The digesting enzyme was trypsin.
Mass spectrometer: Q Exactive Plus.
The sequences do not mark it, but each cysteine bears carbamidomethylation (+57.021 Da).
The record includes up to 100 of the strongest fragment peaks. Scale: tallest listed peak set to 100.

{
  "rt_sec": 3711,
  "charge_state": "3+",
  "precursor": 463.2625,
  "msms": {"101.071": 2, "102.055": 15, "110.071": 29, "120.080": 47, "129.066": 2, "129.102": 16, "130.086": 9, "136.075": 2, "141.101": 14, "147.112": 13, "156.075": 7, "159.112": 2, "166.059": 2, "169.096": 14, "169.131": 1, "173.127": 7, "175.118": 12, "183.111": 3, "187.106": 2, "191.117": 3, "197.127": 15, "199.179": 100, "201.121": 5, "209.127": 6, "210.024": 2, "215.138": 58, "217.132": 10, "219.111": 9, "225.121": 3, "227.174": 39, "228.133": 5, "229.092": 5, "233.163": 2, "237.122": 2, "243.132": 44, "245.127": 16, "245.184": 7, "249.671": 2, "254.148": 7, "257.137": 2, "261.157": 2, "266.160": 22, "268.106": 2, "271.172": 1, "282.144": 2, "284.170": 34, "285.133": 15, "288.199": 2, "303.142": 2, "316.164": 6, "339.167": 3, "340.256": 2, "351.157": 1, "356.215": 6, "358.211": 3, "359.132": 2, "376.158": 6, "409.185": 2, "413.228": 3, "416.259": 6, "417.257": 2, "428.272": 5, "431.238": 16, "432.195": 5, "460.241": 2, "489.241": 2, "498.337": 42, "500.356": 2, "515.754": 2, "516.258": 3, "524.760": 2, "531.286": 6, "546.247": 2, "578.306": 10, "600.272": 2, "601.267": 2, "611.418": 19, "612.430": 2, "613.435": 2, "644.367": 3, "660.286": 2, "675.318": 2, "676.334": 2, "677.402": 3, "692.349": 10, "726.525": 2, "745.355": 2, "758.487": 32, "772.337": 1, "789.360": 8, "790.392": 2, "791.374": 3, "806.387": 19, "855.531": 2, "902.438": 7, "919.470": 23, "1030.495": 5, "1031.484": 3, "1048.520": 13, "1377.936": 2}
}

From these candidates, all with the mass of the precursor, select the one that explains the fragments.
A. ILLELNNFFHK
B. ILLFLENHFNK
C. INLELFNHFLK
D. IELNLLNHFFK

Choose A, ILLELNNFFHK.

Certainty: 0.99
Ion assignments:
a2 199.179
int LE-28 215.138
imm F 120.080
int LE 243.132
b2 227.174
y2 284.170
imm H 110.071
y7 919.470
y2-18 266.160
y6 806.387
y1-18 129.102
y3 431.238
int FH 285.133
imm E 102.055
y8 1048.520
y1 147.112
y5 692.349
y4 578.306
y1-17 130.086
y6-17 789.360
y7-17 902.438
int NNF 376.158
int LLE 356.215
int LN 228.133
y8-18 1030.495
int NN 229.092
y8-17 1031.484
int LE-18 225.121
y3-18 413.228
y7^2 460.241
y8-18^2 515.754
int FH-28 257.137
b3 340.256
int LNNF 489.241
y8^2 524.760
y5-17 675.318
int NFF 409.185
Looks chimeric with: APFLPLLR, charge 2, m/z 463.80; its peaks: b2 169.096, y1 175.118, y2 288.199, b3 316.164, y4 498.337, y5 611.418, y6 758.487